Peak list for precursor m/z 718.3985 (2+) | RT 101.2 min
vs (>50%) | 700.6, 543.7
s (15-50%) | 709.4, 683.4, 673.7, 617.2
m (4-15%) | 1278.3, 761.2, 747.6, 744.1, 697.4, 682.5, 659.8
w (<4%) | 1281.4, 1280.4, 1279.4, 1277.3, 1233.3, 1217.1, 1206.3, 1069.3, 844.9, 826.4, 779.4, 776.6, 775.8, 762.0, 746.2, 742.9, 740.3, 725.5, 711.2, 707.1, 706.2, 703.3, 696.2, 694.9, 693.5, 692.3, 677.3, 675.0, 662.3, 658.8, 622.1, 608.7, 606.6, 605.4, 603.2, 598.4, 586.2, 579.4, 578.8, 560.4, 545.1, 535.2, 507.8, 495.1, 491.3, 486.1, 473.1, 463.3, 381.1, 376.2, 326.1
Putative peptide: (+229.16)-GGFNRPLDFIA
Match confidence: 99%
PTMs: a TMT 6/10/11-plex tag on the N-terminus; Precursor error: +0.1 ppm; Observed mass: 1434.782 Da
Matched peaks: 326.1: b(2)-H2O, 491.3: b(3), 543.7: b(8)++, 617.2: b(9)++, 673.7: b(10)++, 709.4: parent-H2O++, 744.1: b(5)-NH3, 761.2: b(5), 1069.3: b(8)-NH3

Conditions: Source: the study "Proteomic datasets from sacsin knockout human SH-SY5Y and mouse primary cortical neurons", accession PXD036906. This one is from Mus musculus. Proteolysis was carried out with trypsin. Fragmentation used: CID. Fragment m/z values are accurate only to about 0.5.